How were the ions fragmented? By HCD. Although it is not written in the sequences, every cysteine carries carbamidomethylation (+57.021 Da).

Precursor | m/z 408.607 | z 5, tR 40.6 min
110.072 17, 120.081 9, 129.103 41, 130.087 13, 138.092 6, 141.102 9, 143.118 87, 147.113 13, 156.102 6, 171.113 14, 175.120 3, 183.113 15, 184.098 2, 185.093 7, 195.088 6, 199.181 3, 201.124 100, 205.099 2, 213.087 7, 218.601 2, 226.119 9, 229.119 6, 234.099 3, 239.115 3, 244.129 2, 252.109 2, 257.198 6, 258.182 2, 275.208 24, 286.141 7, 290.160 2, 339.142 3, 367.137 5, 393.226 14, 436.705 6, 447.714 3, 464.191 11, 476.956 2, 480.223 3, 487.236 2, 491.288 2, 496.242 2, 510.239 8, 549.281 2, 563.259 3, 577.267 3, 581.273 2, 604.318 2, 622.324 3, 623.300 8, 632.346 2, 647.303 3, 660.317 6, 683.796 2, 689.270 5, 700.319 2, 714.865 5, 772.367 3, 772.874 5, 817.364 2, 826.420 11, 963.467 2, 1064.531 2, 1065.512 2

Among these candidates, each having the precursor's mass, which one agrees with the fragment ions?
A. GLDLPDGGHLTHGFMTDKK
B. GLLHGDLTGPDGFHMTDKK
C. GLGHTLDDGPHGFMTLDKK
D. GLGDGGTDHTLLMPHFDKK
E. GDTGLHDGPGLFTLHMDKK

(A)

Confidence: 99%
Fragment ions: [(143.118, "a(2)"), (129.103, "y(1)-H2O"), (275.208, "y(2)"), (110.072, "imm(H)"), (171.113, "b(2)"), (147.113, "y(1)"), (130.087, "y(1)-NH3"), (464.191, "int PDGGH"), (826.420, "y(7)"), (120.081, "imm(F)"), (286.141, "b(3)"), (257.198, "y(2)-H2O"), (367.137, "int DGGH"), (772.874, "y(14)^2 iso1"), (714.865, "y(13)^2"), (622.324, "y(5)"), (772.367, "y(14)^2"), (1064.531, "y(9)"), (258.182, "y(2)-NH3"), (491.288, "y(4)"), (963.467, "y(8)"), (252.109, "int GGH"), (604.318, "y(5)-H2O")]